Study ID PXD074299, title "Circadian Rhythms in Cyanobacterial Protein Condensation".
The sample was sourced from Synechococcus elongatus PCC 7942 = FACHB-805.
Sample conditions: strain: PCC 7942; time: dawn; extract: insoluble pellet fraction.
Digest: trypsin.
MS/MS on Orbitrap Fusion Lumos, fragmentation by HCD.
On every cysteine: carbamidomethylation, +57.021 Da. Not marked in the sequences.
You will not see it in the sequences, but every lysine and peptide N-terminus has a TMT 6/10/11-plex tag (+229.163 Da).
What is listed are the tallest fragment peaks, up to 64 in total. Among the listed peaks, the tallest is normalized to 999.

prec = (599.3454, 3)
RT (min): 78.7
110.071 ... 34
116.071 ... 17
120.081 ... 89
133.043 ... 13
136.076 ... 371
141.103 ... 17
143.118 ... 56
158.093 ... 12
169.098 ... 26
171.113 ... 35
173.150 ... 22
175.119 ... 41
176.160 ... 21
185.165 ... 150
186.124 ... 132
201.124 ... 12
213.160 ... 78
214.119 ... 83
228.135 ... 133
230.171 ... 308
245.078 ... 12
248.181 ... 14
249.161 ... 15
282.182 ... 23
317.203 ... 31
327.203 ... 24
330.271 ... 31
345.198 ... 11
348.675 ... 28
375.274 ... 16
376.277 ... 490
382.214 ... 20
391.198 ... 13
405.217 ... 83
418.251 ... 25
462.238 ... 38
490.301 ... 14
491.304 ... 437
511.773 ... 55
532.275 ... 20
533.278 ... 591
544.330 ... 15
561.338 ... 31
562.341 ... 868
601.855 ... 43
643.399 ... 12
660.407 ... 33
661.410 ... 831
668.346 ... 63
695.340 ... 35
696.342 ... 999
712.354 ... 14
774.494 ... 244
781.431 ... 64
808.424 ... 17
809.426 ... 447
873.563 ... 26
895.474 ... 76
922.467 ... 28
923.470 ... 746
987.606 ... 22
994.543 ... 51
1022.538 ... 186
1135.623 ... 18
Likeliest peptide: STDYINVIVADK [99%]
Chemical formula: C75[13C]8H136N16[15N]2O25 | Calculated mass: 1795.0133 Da | Precursor error: +0.6 ppm | Intensity explained: 90% | Source protein: Probable phosphoketolase (Synpcc7942_2080, Q31LF9) | Organism: Synechococcus elongatus | Observed mass: 1795.014 Da
Peak assignments:
136.08 → immonium Y
143.12 → int. VA-CO
171.11 → int. VA
185.17 → int. VI-CO
186.12 → int. NV-CO
213.16 → int. VI
214.12 → int. NV
228.14 → int. IN
230.17 → intact tag
317.20 → b1
327.20 → int. INV
376.28 → y1
391.20 → int. YIN
418.25 → b2
491.30 → y2
533.28 → b3
544.33 → y3-H2O
562.34 → y3
643.40 → y4-H2O
661.41 → y4
668.35 → a4
696.34 → b4
774.49 → y5
781.43 → a5
809.43 → b5
873.56 → y6
895.47 → a6
923.47 → b6
987.61 → y7
994.54 → a7
1022.54 → b7
1135.62 → b8